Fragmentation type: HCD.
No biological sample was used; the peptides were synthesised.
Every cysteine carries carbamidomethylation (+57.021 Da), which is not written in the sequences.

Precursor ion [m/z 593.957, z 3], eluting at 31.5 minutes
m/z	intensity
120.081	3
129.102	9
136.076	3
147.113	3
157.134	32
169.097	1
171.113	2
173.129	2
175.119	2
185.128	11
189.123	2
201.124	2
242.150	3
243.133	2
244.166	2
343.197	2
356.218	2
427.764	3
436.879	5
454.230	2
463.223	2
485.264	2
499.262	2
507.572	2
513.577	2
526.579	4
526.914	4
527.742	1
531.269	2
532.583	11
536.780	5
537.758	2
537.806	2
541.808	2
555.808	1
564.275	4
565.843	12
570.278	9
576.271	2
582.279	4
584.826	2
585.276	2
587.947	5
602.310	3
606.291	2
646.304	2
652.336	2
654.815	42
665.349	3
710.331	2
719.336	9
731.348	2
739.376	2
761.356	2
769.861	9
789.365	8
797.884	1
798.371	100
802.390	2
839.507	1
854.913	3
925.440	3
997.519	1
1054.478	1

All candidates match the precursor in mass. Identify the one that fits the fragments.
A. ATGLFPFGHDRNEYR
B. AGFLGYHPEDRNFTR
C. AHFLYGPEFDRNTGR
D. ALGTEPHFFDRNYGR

The answer is D. Matched b and y ions: 4 for A, 2 for B, 2 for C and 12 for D.

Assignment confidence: confident
Identified fragments: 798.371 [y13(2+)]; 654.815 [y10(2+)]; 157.134 [a2]; 185.128 [b2]; 532.583 [y13(3+)]; 570.278 [y14(3+)]; 719.336 [y11(2+)]; 769.861 [y12(2+)]; 789.365 [y13-H2O(2+)]; 854.913 [y14(2+)]; 136.076 [immonium Y]; 120.081 [immonium F]; 242.150 [b3]; 665.349 [y5]; 175.119 [y1]; 710.331 [y11-H2O(2+)]; 454.230 [b5-H2O]; 646.304 [y10-NH3(2+)]; 513.577 [y12(3+)]; 537.758 [y8(2+)]; 606.291 [y9(2+)]; 171.113 [int. LG]; 343.197 [b4]